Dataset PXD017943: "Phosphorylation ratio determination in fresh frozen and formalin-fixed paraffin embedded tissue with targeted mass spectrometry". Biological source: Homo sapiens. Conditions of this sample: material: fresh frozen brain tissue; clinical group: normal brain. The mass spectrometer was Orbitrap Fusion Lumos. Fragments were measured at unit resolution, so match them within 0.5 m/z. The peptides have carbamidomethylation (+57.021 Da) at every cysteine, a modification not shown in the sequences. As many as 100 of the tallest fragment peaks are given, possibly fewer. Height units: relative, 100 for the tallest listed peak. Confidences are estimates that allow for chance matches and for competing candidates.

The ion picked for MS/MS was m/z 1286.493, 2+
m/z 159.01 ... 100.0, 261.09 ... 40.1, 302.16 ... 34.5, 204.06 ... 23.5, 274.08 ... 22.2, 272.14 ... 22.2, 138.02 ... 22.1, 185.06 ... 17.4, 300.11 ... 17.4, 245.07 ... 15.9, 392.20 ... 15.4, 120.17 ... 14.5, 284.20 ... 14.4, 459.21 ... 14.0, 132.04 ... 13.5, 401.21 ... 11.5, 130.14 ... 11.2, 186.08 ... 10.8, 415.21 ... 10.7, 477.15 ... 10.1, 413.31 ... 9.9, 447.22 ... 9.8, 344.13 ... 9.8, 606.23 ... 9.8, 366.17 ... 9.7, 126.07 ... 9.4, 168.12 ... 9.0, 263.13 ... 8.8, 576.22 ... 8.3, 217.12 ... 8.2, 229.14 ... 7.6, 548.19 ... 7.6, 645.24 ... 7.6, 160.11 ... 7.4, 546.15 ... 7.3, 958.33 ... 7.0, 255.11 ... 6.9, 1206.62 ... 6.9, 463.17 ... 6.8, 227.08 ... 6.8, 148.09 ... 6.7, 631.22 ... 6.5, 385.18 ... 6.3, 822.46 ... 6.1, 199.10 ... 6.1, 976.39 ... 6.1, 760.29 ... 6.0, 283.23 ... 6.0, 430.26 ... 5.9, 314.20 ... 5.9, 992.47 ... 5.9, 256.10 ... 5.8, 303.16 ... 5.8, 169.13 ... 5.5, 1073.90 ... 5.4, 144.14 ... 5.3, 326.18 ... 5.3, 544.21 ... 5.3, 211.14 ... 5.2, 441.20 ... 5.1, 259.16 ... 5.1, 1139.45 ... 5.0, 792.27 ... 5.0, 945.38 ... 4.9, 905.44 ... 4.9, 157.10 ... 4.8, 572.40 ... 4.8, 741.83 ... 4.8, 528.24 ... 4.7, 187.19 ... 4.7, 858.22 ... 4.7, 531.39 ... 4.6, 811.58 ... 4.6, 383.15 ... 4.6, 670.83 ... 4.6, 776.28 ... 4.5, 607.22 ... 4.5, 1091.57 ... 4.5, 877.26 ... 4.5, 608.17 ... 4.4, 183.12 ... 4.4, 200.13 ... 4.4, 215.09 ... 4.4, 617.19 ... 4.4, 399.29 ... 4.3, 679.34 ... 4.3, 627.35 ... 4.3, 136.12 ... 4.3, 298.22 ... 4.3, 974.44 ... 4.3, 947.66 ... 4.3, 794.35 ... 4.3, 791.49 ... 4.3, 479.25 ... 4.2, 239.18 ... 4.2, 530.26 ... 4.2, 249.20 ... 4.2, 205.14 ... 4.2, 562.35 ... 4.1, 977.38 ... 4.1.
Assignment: IAVEYS[+79.9663]DSEDDSEFDEVDWLE
Certainty: moderate
Other contenders: IAVEYSDS[+79.9663]EDDSEFDEVDWLE (very weak); IAVEYSDSEDDS[+79.9663]EFDEVDWLE (very weak)
The fragments leave the site open.
Protein match: Actin-binding protein WASF1 (WASF1, Q92558); Position in protein: 539-559; Observed mass: 2570.971 Da
Interpreted peaks for the first candidate:
imm F	120.17
y1-H2O+	130.14
imm Y	136.12
y1+	148.09
a2+	157.10
imm W	159.01
b2+	185.06
y2+	261.09
b3+	284.20
a4+	385.18
b4+	413.31
y3+	447.22
y4-H2O+	544.21
y4+	562.35
b5+	576.22
b6-H3PO4+	645.24
b7-H3PO4+	760.29
b7+	858.22
y7+	905.44
b8+	945.38
b9-H3PO4+	976.39
b9-H3PO4+ isotope	977.38
b10-H3PO4+	1091.57
b11-H3PO4+	1206.62